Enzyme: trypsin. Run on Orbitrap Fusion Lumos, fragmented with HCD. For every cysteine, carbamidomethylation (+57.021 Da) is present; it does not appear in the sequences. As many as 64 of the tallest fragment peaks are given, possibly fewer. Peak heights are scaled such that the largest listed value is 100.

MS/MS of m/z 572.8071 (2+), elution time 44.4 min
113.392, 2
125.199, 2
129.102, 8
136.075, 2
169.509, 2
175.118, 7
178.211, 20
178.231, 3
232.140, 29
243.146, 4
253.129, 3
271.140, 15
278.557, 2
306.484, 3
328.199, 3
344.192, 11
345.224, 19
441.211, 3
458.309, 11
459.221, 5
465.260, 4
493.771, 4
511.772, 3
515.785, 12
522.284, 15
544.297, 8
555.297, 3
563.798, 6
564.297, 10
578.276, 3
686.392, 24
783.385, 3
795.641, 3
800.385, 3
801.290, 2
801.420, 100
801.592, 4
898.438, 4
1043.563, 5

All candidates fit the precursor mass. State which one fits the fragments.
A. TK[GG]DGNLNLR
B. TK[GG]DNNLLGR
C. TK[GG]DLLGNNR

Best fit: B
Matched b and y fragment ions: 7 for A, 11 for B and 7 for C.

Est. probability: 99%
Ions assigned: 175.118 = y1, 232.140 = y2, 328.199 = y3-17, 344.192 = b2, 345.224 = y3, 441.211 = b3-18, 458.309 = y4, 459.221 = b3, 522.284 = y8^2+, 563.798 = prec-18^2+, 564.297 = prec-17^2+, 686.392 = y6, 800.385 = b6, 801.420 = y7, 1043.563 = y8